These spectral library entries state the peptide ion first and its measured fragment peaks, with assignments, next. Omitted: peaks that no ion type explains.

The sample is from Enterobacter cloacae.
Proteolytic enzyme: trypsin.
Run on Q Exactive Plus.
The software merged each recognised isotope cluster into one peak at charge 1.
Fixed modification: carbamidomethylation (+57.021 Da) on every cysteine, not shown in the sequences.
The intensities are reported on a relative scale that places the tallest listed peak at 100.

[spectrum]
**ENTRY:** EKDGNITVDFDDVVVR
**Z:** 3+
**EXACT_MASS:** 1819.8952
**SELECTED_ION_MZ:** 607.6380
MZ;Height [%];Ion
175.120;36;y1
316.151;14;internal TVD
373.256;22;y3
472.326;33;y4
587.353;45;y5
639.310;15;b6-H2O
702.382;60;y6
740.360;13;b7-H2O
849.449;46;y7
964.476;100;y8
972.470;14;b9
1063.545;40;y9
Confidence: firm

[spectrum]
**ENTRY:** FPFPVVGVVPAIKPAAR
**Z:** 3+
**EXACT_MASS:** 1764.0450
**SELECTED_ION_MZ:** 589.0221
MZ;Height [%];Ion
141.103;3;internal PA-CO
169.098;5;internal PA
169.134;9;internal PV-CO
175.120;5;y1
197.129;10;internal PV
217.134;18;a2
245.129;18;b2
256.166;5;internal VVG
296.197;6;internal PVV
353.219;7;internal PVVG
355.236;3;internal VVGV
392.199;5;b3
414.247;21;y4
441.251;3;internal PFPV
452.289;10;internal PVVGV
539.844;4;y11 2+
540.338;3;y11 2+ 13C
542.344;9;y5
551.357;6;internal PVVGVV
655.430;7;y6
726.467;8;y7
744.411;7;b7
823.518;100;y8
843.479;9;b8
922.587;16;y9
942.547;4;b9
1078.678;12;y11
1177.746;14;y12
1373.871;20;y14
1520.934;4;y15
Confidence: firm

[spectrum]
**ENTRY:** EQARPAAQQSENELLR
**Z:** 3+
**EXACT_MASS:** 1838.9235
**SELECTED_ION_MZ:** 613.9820
MZ;Height [%];Ion
175.119;30;y1
200.102;9;internal QA
240.098;15;b2-H2O
288.203;35;y2
401.288;12;y3
467.237;44;b4-H2O
530.329;8;y4
564.286;12;b5-H2O
635.326;59;b6-H2O
644.370;41;y5
706.364;63;b7-H2O
724.376;28;b7
773.415;36;y6
834.420;33;b8-H2O
852.432;32;b8
860.449;100;y7
970.487;10;y8-H2O
971.479;23;y8-NH3
988.510;37;y8
1098.558;13;y9-H2O
1582.832;57;y14
Confidence: firm